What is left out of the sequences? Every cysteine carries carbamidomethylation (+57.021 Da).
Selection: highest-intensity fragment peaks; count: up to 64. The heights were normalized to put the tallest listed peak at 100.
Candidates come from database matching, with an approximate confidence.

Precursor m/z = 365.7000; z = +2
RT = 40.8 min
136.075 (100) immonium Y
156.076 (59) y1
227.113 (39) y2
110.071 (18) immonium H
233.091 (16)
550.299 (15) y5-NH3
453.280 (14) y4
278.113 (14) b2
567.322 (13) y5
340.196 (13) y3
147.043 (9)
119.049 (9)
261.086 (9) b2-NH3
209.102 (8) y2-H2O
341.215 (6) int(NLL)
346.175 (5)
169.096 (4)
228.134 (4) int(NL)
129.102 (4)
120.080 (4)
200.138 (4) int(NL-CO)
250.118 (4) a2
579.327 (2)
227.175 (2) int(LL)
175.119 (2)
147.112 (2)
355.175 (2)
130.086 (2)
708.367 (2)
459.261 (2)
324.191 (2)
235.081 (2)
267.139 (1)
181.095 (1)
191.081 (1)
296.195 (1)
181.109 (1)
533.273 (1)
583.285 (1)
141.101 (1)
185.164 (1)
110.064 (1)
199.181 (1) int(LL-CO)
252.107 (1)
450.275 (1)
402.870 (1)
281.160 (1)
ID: YNLLAH [90%]
Theoretical neutral mass: 729.3810 Da
Precursor error: +6.1 ppm
Intensity explained: 79%
Cleavages seen: 5 of 5
Organism: Homo sapiens
Residues whose order the peaks leave open: none

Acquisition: Derived from Homo sapiens. The fragments were produced by HCD.